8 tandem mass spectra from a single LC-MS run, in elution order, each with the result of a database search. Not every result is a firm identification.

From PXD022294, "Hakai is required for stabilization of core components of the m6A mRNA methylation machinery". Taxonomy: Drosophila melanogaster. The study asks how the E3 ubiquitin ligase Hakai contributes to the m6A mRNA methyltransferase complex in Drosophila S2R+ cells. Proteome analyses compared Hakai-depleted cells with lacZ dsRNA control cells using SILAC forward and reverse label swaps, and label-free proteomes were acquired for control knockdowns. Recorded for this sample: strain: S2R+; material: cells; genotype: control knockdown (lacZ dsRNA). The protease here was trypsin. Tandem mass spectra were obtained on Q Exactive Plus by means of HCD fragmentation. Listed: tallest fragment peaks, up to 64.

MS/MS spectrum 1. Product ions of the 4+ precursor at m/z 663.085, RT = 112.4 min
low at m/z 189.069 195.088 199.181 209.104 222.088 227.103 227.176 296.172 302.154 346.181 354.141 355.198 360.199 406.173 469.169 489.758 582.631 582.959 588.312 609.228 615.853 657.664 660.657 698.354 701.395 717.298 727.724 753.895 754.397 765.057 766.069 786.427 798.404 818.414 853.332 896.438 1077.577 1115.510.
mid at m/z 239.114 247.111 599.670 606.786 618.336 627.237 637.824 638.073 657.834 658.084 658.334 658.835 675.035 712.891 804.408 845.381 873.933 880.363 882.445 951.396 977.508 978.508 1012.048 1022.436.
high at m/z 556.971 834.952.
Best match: THDDGTPEKPFGHALVAGIDRYPR
How sure: 90%
What each peak is:
m/z 296.172: y_4(2+)
m/z 615.853: y_11(2+)
m/z 712.891: y_13(2+)
m/z 786.427: y_14(2+)
m/z 834.952: y_15(2+)
m/z 556.971: y_15(3+)
m/z 599.670: y_16(3+)
m/z 1012.048: y_18(2+)
m/z 675.035: y_18(3+)
m/z 727.724: y_20(3+)
m/z 766.069: y_21(3+)
m/z 804.408: y_22(3+)
m/z 637.824: y_23(4+)
m/z 239.114: b_2
m/z 354.141: b_3
m/z 469.169: b_4
m/z 627.237: b_6
m/z 853.332: b_8
m/z 609.228: b_6-H2O
m/z 658.835: p-NH3(4+)
m/z 195.088: GH internal
m/z 209.104: HA internal
m/z 227.103: PE internal
m/z 355.198: PEK internal
m/z 638.073: y_23(4+) M+1

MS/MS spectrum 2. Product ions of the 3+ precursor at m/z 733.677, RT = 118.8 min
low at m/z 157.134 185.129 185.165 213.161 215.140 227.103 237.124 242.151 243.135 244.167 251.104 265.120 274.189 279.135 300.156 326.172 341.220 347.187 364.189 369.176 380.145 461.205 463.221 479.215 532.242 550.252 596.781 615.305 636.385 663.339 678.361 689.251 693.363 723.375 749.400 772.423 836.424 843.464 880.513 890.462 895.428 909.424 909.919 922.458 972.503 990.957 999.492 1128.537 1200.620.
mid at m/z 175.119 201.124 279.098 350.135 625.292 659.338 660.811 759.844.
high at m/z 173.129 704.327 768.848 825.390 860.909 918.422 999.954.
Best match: SLYDALESAGPAESDSTSSRR
How sure: 99%
What each peak is:
m/z 175.119: y_1
m/z 693.363: y_6
m/z 347.187: y_6(2+)
m/z 895.428: y_8
m/z 596.781: y_11(2+)
m/z 625.292: y_12(2+)
m/z 660.811: y_13(2+)
m/z 704.327: y_14(2+)
m/z 768.848: y_15(2+)
m/z 825.390: y_16(2+)
m/z 860.909: y_17(2+)
m/z 918.422: y_18(2+)
m/z 999.954: y_19(2+)
m/z 201.124: b_2
m/z 364.189: b_3
m/z 479.215: b_4
m/z 550.252: b_5
m/z 663.339: b_6
m/z 759.844: y_15-H2O(2+)
m/z 909.424: y_18-H2O(2+)
m/z 990.957: y_19-H2O(2+)
m/z 461.205: b_4-H2O
m/z 532.242: b_5-H2O
m/z 173.129: a_2
m/z 157.134: AL-CO internal
m/z 185.129: AL internal
m/z 215.140: LE-CO internal
m/z 243.135: LE internal
m/z 251.104: YD-CO internal
m/z 279.098: YD internal
m/z 300.156: DAL internal
m/z 350.135: YDA internal
m/z 463.221: LYDA internal
m/z 909.919: y_18-H2O(2+) M+1

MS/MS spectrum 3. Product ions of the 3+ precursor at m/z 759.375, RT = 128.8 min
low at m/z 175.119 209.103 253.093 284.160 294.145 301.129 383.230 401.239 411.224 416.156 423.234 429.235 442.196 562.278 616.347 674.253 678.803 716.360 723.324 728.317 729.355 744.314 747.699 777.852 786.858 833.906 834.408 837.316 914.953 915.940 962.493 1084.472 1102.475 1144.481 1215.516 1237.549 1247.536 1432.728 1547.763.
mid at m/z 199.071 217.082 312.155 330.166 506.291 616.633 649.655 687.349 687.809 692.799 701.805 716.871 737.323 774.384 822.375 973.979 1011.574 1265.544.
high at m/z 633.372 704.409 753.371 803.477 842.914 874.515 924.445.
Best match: ESIVYHDGSNYHAVAPLTFR
How sure: 99%
What each peak is:
m/z 175.119: y_1
m/z 423.234: y_3
m/z 633.372: y_5
m/z 704.409: y_6
m/z 803.477: y_7
m/z 874.515: y_8
m/z 1011.574: y_9
m/z 506.291: y_9(2+)
m/z 1432.728: y_13
m/z 716.871: y_13(2+)
m/z 1547.763: y_14
m/z 774.384: y_14(2+)
m/z 842.914: y_15(2+)
m/z 924.445: y_16(2+)
m/z 973.979: y_17(2+)
m/z 649.655: y_17(3+)
m/z 687.349: y_18(3+)
m/z 716.360: y_19(3+)
m/z 217.082: b_2
m/z 330.166: b_3
m/z 429.235: b_4
m/z 729.355: b_6
m/z 1102.475: b_10
m/z 1265.544: b_11
m/z 701.805: b_12(2+)
m/z 737.323: b_13(2+)
m/z 786.858: b_14(2+)
m/z 822.375: b_15(2+)
m/z 616.347: y_5-NH3
m/z 833.906: y_15-H2O(2+)
m/z 834.408: y_15-NH3(2+)
m/z 915.940: y_16-NH3(2+)
m/z 199.071: b_2-H2O
m/z 312.155: b_3-H2O
m/z 411.224: b_4-H2O
m/z 1084.472: b_10-H2O
m/z 1247.536: b_11-H2O
m/z 692.799: b_12-H2O(2+)
m/z 728.317: b_13-H2O(2+)
m/z 777.852: b_14-H2O(2+)
m/z 401.239: a_4
m/z 1237.549: a_11
m/z 753.371: p-H2O(3+)
m/z 209.103: HA internal
m/z 253.093: HD internal
m/z 301.129: YH internal
m/z 383.230: APLT internal
m/z 416.156: YHD internal

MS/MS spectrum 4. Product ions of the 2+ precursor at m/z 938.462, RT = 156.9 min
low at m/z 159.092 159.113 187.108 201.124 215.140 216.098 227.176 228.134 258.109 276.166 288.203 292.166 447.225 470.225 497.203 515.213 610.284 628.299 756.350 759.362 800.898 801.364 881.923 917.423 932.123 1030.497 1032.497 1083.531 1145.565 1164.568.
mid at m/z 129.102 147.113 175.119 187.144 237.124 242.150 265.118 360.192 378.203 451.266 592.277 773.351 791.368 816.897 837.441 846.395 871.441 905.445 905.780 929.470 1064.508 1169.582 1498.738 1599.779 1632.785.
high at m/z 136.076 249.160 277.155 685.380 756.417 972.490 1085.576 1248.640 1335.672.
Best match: IYTYSYLTDAPHYLR
How sure: 90%
What each peak is:
m/z 175.119: y_1
m/z 288.203: y_2
m/z 451.266: y_3
m/z 685.380: y_5
m/z 756.417: y_6
m/z 871.441: y_7
m/z 972.490: y_8
m/z 1085.576: y_9
m/z 1248.640: y_10
m/z 1335.672: y_11
m/z 1498.738: y_12
m/z 1599.779: y_13
m/z 881.923: y_14(2+)
m/z 277.155: b_2
m/z 378.203: b_3
m/z 628.299: b_5
m/z 791.368: b_6
m/z 360.192: b_3-H2O
m/z 610.284: b_5-H2O
m/z 773.351: b_6-H2O
m/z 249.160: a_2
m/z 929.470: p-H2O(2+)
m/z 187.144: LT-CO internal
m/z 215.140: LT internal
m/z 237.124: YT-CO internal
m/z 265.118: YT internal
m/z 515.213: YTYS internal
m/z 136.076: imm Y

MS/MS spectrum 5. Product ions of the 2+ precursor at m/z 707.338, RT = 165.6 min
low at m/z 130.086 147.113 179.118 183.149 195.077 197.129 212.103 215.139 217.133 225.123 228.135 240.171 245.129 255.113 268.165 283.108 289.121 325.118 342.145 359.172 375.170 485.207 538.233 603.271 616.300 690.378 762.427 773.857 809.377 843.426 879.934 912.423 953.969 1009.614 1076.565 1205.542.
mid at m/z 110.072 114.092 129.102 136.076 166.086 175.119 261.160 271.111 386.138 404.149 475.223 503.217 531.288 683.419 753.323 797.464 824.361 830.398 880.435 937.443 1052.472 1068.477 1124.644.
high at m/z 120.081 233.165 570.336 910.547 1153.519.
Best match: FLTDLANTYC(+125.05)K
How sure: 99%
What each peak is:
m/z 147.113: y_1
m/z 375.170: y_2
m/z 538.233: y_3
m/z 753.323: y_5
m/z 824.361: y_6
m/z 937.443: y_7
m/z 1052.472: y_8
m/z 1153.519: y_9
m/z 261.160: b_2
m/z 129.102: y_1-H2O
m/z 130.086: y_1-NH3
m/z 233.165: a_2
m/z 120.081: imm F
m/z 136.076: imm Y

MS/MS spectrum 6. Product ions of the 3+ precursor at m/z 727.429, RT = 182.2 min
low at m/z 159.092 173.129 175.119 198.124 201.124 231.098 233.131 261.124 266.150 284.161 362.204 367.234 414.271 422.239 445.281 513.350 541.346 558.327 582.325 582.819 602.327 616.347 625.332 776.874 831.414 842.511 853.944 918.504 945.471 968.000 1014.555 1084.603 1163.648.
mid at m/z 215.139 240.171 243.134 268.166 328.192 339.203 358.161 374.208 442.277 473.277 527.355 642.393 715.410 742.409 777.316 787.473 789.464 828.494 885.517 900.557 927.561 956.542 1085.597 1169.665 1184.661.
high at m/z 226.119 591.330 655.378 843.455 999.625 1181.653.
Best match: SKVVLPYLVPQLTSPPVNTK
How sure: 99%
What each peak is:
m/z 362.204: y_3
m/z 558.327: y_5
m/z 655.378: y_6
m/z 328.192: y_6(2+)
m/z 742.409: y_7
m/z 843.455: y_8
m/z 956.542: y_9
m/z 1084.603: y_10
m/z 1181.653: y_11
m/z 591.330: y_11(2+)
m/z 414.271: b_4
m/z 527.355: b_5
m/z 787.473: b_7
m/z 900.557: b_8
m/z 999.625: b_9
m/z 1163.648: y_11-H2O
m/z 582.325: y_11-H2O(2+)
m/z 582.819: y_11-NH3(2+)
m/z 198.124: b_2-H2O
m/z 215.139: LT internal
m/z 226.119: PQ internal
m/z 261.124: PY internal
m/z 339.203: PQL internal
m/z 374.208: LPY internal
m/z 473.277: VLPY internal

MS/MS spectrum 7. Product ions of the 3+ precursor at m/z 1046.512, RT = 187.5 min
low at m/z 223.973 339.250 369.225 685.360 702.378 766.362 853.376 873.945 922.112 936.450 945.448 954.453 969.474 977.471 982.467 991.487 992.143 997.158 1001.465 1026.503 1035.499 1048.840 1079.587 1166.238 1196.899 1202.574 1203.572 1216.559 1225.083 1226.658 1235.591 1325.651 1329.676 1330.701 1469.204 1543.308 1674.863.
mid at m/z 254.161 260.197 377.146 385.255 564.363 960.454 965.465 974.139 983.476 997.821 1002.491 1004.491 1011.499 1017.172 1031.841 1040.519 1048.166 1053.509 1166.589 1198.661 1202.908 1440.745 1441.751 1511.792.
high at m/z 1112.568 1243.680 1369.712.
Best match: TVDTATTDM(+15.99)NDELKTLDSQLNILEANQK
How sure: 55%
Also possible: other, probability 45%
What each peak is:
m/z 702.378: y_6
m/z 1325.651: y_23(2+)
m/z 1469.204: y_26(2+)
m/z 685.360: y_6-NH3
m/z 1040.519: p-H2O(3+)

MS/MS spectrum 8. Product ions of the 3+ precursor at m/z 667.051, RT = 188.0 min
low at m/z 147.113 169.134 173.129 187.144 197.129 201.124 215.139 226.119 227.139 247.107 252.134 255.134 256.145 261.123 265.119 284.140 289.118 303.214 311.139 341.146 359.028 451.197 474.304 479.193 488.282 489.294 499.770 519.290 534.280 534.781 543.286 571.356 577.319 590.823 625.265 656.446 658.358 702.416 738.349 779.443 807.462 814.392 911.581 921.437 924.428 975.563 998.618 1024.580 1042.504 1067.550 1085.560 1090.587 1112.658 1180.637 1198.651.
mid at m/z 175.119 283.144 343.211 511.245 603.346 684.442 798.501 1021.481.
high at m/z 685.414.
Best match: SRLTIIPQDPVLFSGSLR
How sure: 90%
What each peak is:
m/z 175.119: y_1
m/z 519.290: y_5
m/z 779.443: y_7
m/z 975.563: y_9
m/z 488.282: y_9(2+)
m/z 1090.587: y_10
m/z 658.358: y_12(2+)
m/z 571.356: b_5
m/z 684.442: b_6
m/z 1024.580: b_9
m/z 656.446: a_6